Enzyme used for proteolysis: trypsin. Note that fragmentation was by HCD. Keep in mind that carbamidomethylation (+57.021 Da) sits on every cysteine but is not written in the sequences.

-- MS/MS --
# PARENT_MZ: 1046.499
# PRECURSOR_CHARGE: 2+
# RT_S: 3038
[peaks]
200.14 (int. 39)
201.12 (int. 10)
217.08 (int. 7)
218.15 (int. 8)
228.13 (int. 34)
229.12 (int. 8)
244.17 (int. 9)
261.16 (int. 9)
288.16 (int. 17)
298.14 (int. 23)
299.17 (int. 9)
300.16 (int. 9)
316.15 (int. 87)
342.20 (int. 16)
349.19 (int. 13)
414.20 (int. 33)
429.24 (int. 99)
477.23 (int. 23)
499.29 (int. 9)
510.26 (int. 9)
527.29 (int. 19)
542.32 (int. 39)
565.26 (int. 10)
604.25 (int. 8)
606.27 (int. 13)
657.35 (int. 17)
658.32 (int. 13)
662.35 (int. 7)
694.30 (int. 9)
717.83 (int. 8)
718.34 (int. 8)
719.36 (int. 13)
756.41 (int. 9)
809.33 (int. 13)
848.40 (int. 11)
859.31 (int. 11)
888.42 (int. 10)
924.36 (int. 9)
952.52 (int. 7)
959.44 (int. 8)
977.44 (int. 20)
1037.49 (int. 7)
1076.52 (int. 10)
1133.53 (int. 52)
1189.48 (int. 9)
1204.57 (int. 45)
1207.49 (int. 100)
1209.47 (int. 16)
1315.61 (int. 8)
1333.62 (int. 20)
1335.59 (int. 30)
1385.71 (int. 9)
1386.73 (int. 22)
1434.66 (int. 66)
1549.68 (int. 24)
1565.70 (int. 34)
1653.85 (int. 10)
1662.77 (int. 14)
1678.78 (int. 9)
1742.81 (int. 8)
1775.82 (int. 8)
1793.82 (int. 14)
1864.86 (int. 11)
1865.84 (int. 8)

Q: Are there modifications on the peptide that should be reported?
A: Yes, record deamidation on Q8.

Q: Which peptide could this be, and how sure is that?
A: NIADLMTQ(deam)AGVEELESENK
Estimated confidence: 0.99

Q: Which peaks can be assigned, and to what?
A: [(261.16, "y2"), (477.23, "y4"), (606.27, "y5"), (719.36, "y6"), (848.40, "y7"), (977.44, "y8"), (1076.52, "y9"), (1133.53, "y10"), (1204.57, "y11"), (1333.62, "y12"), (1434.66, "y13"), (717.83, "y13 2+"), (1565.70, "y14"), (1678.78, "y15"), (1793.82, "y16"), (1864.86, "y17"), (228.13, "b2"), (299.17, "b3"), (414.20, "b4"), (527.29, "b5"), (658.32, "b6"), (888.42, "b8"), (959.44, "b9"), (1315.61, "y12-H2O"), (510.26, "b5-NH3"), (200.14, "a2"), (499.29, "a5"), (1037.49, "precursor-H2O 2+"), (201.12, "DL-CO internal"), (217.08, "ES internal"), (229.12, "DL internal"), (300.16, "IAD internal"), (718.34, "y13 2+ isotope")]

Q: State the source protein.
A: Heat shock factor-binding protein 1 (HSBP1, O75506), residues 51 to 69.

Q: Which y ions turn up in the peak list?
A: y2, y4, y5, y6, y7, y8, y9, y10, y11, y12, y13, y14, y15, y16 and y17.

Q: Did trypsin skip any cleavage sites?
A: No site was missed.

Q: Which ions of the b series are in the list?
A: b2, b3, b4, b5, b6, b8 and b9.